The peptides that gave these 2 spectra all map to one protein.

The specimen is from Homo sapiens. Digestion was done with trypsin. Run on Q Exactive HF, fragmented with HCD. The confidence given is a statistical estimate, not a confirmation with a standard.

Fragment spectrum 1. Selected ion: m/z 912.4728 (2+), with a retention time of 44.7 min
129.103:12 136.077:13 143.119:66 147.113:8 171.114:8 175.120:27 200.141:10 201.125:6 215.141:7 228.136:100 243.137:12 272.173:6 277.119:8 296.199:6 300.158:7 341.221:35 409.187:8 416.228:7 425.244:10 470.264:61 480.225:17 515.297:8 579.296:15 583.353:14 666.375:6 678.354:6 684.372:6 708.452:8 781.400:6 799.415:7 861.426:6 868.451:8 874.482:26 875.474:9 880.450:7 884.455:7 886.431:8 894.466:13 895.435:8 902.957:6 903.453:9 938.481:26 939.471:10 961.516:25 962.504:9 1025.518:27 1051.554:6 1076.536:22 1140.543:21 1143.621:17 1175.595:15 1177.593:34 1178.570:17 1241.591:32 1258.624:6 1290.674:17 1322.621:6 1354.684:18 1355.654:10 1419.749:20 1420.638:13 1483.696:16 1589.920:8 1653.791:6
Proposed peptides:
#1 (+57.02)-IGIELTDSPYVVASM(+15.99)R, probable, 90%
Ion assignments:
b2	228.14
a1	143.12
b4	470.26
b3	341.22
y11-64	1177.59
y11	1241.59
y9	1025.52
y1	175.12
y8	938.48
y8-64	874.48
y9-64	961.52
y10-64	1076.54
y10	1140.54
y12	1354.68
y12-64	1290.67
y4	480.23
y13	1483.70
y5	579.30
b5	583.35
imm Y	136.08
int(IE)	243.14
a2	200.14
prec-18^2	903.45
b1	171.11
y3	409.19
y5-64	515.30
b8-18	868.45
b7	799.42
int(GIE)	300.16
y4-64	416.23
int(LT)	215.14
b6-18	666.38
y15	1653.79
b7-18	781.40
y6	678.35

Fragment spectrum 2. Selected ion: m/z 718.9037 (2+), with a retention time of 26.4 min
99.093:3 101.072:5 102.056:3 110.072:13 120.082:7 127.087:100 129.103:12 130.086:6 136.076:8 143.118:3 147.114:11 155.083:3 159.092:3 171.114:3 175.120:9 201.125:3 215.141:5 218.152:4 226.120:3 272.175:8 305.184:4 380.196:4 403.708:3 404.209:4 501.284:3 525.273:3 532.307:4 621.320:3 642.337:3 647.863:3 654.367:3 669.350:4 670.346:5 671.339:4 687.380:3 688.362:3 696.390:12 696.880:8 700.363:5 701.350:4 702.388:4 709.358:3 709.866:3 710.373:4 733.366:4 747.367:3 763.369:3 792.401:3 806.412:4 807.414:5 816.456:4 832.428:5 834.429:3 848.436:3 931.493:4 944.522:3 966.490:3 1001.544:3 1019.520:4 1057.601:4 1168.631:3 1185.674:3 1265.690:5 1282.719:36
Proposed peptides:
#1 (+57.02)-PPQLQNGLNLSAK, probable, 90%
Ion assignments:
a1	127.09
y12	1282.72
y1-18	129.10
y1	147.11
y1-17	130.09
imm Q	101.07
y12-17	1265.69
y3	305.18
prec-17^2	710.37
y8	816.46
b9	1019.52
b3	380.20
y2	218.15
y5	532.31
y10	1057.60
y2-17	201.13
int(GL)	171.11
b7	792.40
y9	944.52
y11-17	1168.63
int(GL-28)	143.12
int(PQ)	226.12
b1	155.08
y11	1185.67

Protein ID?
Phosphoenolpyruvate carboxykinase, cytosolic [GTP] (PCK1, P35558).

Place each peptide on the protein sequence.
PPQLQNGLNLSAK (2-14), IGIELTDSPYVVASMR (156-171).

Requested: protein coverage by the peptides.
Of 622 residues, they cover 29 (5%).